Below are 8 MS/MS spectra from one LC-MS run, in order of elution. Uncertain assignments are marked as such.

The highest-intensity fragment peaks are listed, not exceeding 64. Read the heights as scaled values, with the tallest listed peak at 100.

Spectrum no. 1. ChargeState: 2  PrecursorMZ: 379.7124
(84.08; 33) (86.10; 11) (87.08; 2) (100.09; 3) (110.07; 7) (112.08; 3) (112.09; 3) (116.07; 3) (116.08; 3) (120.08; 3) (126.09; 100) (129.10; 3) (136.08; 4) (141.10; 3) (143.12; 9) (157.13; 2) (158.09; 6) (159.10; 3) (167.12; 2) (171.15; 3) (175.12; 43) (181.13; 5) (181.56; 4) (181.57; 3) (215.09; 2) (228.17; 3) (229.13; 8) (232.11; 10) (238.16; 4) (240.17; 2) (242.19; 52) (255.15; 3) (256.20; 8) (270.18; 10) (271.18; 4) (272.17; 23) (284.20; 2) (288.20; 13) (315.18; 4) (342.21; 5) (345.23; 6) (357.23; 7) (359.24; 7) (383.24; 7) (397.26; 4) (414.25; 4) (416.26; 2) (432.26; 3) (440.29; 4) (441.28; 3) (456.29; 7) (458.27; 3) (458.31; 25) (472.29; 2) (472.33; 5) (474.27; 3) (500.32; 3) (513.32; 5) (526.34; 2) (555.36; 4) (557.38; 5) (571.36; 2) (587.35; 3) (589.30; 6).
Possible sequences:
1. NGDIAIR [strong]
Molecular formula: C31H55N11O11
Monoisotopic mass: 757.4083 Da
Annotated peaks: 175.12 -> y1, 288.20 -> y2, 359.24 -> y3, 472.33 -> y4, 587.35 -> y5, 158.09 -> y1-NH3, 271.18 -> y2-NH3, 342.21 -> y3-NH3, 86.10 -> imm L/I, 112.09 -> imm R-NH3

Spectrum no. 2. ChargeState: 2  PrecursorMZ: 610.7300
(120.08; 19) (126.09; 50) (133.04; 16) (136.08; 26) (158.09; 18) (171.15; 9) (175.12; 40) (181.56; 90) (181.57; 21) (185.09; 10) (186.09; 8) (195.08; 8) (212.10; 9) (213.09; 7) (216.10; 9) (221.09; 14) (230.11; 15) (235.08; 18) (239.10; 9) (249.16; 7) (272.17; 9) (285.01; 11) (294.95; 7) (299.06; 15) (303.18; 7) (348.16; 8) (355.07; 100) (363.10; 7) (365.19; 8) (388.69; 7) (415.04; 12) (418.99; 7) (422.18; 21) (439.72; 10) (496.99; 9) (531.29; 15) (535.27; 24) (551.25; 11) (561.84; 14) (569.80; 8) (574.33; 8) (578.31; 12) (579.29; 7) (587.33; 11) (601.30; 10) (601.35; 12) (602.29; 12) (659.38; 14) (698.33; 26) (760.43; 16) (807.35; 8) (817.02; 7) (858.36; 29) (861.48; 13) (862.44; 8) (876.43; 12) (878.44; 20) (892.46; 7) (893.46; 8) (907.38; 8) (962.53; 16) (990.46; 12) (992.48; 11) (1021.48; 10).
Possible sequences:
1. DSC[Carbamidomethyl]C[Carbamidomethyl]YLC[Carbamidomethyl]SR [strong]
Molecular formula: C46H73N15O18S3
Monoisotopic mass: 1219.4420 Da
Annotated peaks: 175.12 -> y1, 422.18 -> y3, 535.27 -> y4, 698.33 -> y5, 858.36 -> y6, 363.10 -> b3, 158.09 -> y1-NH3, 133.04 -> imm C(cam), 136.08 -> imm Y
Further peaks fit a co-eluting peptide: TSATTTASINVR (2+, m/z 611.33): 659.38 -> y6, 760.43 -> y7, 861.48 -> y8, 962.53 -> y9

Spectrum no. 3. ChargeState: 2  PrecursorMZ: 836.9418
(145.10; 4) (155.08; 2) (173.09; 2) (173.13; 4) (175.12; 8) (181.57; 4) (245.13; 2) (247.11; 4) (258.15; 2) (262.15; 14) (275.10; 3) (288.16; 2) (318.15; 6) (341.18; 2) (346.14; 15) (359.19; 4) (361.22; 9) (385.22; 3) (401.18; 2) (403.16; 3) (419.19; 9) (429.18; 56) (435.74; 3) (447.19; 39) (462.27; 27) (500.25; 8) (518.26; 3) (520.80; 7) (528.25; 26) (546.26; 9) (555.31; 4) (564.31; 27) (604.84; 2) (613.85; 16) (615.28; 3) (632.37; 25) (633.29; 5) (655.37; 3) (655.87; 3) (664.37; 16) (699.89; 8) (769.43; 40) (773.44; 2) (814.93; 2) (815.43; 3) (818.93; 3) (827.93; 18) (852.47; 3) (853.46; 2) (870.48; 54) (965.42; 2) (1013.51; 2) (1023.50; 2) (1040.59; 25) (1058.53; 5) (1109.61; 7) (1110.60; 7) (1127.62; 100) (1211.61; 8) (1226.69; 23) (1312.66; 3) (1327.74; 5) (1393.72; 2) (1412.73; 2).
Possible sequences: unassigned

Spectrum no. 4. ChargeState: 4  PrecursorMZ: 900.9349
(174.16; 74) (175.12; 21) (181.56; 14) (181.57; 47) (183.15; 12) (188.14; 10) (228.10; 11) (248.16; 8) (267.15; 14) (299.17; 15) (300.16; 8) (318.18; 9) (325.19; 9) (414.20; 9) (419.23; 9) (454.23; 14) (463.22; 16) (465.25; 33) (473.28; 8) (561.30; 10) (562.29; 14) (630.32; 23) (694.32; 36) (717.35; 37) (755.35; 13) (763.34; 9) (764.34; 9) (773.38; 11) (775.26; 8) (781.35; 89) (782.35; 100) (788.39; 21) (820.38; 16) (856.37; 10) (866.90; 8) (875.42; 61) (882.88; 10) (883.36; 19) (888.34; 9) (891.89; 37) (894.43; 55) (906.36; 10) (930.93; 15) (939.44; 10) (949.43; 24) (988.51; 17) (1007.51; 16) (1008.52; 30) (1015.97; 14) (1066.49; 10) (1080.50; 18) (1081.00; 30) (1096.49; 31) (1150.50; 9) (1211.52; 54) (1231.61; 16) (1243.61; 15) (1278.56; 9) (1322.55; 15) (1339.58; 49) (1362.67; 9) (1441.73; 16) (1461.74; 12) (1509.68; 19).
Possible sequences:
1. DELVTHPHSQLNSGSEEK[Acetyl]EPLNEISAGELNER [strong]
Molecular formula: C150H238N44O59
Monoisotopic mass: 3599.6976 Da
Annotated peaks: 175.12 -> y1, 717.35 -> y6, 788.39 -> y7, 875.42 -> y8, 988.51 -> y9, 1441.73 -> y13, 930.93 -> b17++, 1015.97 -> b18++, 1080.50 -> b19++, 1081.00 -> b19++ isotope

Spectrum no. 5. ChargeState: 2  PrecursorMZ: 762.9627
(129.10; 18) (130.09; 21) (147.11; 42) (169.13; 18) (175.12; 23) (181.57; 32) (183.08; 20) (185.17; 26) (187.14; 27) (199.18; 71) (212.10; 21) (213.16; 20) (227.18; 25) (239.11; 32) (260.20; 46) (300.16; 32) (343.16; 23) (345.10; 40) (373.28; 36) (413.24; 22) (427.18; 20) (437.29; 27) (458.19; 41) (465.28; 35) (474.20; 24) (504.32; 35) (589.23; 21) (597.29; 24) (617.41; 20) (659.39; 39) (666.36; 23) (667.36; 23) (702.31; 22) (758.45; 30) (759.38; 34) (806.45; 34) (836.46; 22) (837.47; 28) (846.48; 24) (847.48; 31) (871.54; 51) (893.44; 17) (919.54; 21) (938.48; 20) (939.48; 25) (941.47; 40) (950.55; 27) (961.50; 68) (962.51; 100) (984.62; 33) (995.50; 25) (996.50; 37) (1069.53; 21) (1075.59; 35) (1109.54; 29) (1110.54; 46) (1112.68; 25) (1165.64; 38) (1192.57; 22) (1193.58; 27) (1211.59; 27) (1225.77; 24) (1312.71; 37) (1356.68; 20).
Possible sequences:
1. K[Acetyl]ELQILVGSQLVR [strong]
Molecular formula: C68H121N19O20
Monoisotopic mass: 1523.9035 Da
Annotated peaks: 175.12 -> y1, 659.39 -> y6, 758.45 -> y7, 871.54 -> y8, 984.62 -> y9, 1112.68 -> y10, 1225.77 -> y11, 300.16 -> b2, 413.24 -> b3

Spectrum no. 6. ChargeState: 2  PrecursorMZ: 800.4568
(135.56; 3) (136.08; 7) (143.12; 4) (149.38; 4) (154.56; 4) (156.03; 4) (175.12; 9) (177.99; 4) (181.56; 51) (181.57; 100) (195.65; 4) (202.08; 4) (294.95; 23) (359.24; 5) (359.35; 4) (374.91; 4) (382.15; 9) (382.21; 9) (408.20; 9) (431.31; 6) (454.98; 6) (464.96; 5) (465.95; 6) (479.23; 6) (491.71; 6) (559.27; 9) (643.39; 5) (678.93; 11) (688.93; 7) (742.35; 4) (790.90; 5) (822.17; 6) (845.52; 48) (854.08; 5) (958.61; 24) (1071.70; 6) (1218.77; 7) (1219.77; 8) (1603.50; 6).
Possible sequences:
1. YAM[Oxidation]FLLPFITVLR [strong]
Molecular formula: C79H122N16O17S
Monoisotopic mass: 1598.8895 Da
Annotated peaks: 175.12 -> y1, 845.52 -> y7, 958.61 -> y8, 1071.70 -> y9, 1218.77 -> y10, 382.15 -> b3, 408.20 -> M[Oxidation]FL internal, 479.23 -> AM[Oxidation]FL internal, 136.08 -> imm Y, 1219.77 -> y10 isotope

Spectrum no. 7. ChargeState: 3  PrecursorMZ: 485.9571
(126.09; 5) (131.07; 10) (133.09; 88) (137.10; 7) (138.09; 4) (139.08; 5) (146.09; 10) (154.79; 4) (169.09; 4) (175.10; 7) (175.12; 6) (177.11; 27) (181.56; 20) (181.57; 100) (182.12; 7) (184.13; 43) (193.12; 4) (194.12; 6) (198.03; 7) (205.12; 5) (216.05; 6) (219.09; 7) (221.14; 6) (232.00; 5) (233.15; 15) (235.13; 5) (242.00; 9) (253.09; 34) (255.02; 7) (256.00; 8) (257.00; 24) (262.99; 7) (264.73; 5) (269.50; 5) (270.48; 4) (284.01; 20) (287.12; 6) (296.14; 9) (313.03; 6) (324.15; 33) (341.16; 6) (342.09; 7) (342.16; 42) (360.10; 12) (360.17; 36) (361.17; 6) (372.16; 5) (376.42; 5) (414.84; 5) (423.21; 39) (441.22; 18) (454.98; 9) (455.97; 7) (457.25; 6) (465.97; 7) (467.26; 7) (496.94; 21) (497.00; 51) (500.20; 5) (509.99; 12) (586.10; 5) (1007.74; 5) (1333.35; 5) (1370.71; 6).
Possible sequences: unassigned

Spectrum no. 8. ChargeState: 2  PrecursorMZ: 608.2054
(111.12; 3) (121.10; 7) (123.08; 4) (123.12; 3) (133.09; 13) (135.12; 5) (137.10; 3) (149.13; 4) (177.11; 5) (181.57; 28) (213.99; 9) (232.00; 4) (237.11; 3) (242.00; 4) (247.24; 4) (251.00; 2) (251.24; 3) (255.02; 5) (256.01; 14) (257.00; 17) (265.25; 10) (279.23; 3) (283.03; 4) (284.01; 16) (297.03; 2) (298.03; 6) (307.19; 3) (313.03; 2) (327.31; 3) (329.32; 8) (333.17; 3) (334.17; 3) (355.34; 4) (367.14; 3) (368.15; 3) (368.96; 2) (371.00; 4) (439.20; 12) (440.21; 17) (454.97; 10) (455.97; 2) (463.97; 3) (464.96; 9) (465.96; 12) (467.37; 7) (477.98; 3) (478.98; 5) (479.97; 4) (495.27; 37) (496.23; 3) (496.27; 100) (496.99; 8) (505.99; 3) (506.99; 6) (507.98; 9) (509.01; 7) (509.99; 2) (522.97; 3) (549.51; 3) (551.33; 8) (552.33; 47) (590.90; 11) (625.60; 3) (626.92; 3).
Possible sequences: none found

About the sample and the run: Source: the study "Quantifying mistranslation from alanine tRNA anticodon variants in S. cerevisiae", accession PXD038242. Taxon: Saccharomyces cerevisiae. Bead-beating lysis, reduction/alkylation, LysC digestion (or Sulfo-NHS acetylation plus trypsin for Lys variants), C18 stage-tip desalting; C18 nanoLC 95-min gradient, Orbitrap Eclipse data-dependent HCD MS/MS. Conditions of this sample: material: cells; medium: medium lacking leucine and uracil. The digesting enzyme was trypsin. Mass spectrometer: Orbitrap Eclipse. Fragmentation method: HCD.